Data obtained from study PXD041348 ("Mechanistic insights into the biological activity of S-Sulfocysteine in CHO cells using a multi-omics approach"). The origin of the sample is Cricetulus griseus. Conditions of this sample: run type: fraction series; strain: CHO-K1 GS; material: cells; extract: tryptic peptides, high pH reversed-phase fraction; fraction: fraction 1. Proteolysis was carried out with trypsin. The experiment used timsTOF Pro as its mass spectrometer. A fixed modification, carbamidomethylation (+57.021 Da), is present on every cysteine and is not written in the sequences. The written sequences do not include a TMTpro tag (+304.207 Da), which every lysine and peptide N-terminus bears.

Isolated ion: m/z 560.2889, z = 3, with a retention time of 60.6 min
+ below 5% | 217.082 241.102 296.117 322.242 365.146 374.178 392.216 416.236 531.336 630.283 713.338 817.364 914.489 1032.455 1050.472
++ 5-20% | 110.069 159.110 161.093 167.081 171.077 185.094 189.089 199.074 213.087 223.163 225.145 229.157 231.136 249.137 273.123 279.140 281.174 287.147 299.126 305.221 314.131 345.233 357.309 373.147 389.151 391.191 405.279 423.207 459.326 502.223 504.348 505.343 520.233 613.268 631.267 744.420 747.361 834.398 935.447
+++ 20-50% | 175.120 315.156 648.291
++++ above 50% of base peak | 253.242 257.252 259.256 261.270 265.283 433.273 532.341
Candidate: QVPDTSVQETDR [confident]
Modifications: only the fixed ones | Calculated monoisotopic mass: 1677.8494 Da | Share of listed intensity explained: 30% | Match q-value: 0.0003
Matched peaks: 433.273 -> b1+; 532.341 -> b2+; 648.291 -> y5+; 175.120 -> y1+; 405.279 -> a1+; 391.191 -> y3+; 747.361 -> y6+; 504.348 -> a2+; 631.267 -> y5-NH3+; 520.233 -> y4+; 935.447 -> y8+; 834.398 -> y7+; 273.123 -> y2-NH3+; 744.420 -> b4+; 502.223 -> y4-H2O+; 1032.455 -> y9-H2O+; 630.283 -> y5-H2O+; 374.178 -> y6++; 1050.472 -> y9+; 817.364 -> y7-NH3+; 914.489 -> b6-H2O+